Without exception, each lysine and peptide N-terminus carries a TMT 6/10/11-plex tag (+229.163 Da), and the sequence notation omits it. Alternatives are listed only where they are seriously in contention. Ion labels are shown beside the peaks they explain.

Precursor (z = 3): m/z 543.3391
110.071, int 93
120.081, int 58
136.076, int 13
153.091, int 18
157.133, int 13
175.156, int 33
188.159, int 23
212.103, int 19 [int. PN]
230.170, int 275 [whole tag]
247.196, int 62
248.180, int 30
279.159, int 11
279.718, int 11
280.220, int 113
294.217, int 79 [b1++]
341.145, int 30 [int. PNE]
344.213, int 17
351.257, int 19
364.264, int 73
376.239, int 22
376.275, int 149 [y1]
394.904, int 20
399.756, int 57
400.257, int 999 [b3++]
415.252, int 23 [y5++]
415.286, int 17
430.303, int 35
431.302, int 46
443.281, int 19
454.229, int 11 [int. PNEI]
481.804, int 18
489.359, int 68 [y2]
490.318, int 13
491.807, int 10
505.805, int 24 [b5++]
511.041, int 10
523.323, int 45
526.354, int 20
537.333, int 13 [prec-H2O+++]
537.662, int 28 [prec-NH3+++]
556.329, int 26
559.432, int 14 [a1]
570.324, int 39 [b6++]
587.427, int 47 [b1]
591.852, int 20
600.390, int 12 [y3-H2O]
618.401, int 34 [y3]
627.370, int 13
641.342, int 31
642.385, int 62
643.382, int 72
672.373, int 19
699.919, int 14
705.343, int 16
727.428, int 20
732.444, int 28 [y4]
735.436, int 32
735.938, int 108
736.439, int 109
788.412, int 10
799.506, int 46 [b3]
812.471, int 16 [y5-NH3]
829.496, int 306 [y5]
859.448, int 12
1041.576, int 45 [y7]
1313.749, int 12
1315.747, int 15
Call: KPDPNEIK [99%]
PTMs: only the fixed ones
Intensity explained: 60%
Cleavages seen: 6 of 7
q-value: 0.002
Protein: 60S ribosomal protein L12, putative (PF3D7_0517000, Q8I3T8)
Taxon: Plasmodium falciparum
Precursor neutral mass: 1626.995 Da
Order not fixed by the main ion series: P2-D3

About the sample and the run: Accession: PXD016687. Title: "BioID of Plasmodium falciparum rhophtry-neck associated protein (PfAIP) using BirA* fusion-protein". The sample derives from Plasmodium falciparum. Experimental condition: material: schizont-infected erythrocytes; genotype: PfAIP-2xFKBP-GFP with mCherry-FRB-BirA* ligase; extract: streptavidin enrichment of biotinylated proteins; method: TMT labelling, nanoLC-MS/MS Q Exactive Plus, positive DDA; mixed samples: rapalog-treated and untreated. For digestion, trypsin was used.